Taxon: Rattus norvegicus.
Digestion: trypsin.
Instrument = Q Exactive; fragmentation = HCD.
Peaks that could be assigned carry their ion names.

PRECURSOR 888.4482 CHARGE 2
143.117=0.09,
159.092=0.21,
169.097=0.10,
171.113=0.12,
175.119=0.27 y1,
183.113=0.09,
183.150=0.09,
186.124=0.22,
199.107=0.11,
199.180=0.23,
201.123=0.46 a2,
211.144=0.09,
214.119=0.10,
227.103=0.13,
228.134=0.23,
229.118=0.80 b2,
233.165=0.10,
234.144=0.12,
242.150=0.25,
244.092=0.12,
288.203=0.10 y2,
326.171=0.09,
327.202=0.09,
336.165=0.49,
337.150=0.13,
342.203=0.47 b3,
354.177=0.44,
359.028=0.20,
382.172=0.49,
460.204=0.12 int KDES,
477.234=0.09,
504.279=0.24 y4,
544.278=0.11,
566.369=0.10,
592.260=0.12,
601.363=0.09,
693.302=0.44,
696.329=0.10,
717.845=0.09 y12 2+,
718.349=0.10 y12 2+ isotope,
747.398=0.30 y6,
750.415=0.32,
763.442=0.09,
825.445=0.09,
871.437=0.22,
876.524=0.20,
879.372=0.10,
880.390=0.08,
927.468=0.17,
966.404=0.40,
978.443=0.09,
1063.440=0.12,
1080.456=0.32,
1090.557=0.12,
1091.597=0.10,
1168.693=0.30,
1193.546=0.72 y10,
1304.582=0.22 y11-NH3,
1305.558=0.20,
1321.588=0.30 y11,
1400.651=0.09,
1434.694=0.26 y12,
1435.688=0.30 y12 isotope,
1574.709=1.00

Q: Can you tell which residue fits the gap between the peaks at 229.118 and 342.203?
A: The spacing comes out at 113.085. That corresponds to leucine or isoleucine (L/I), residue mass 113.084.

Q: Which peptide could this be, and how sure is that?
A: DLILQCLDDKDESIR (prob. 98%)

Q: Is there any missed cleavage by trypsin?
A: 1, C-terminal to K10.

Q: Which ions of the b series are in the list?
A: b2 and b3.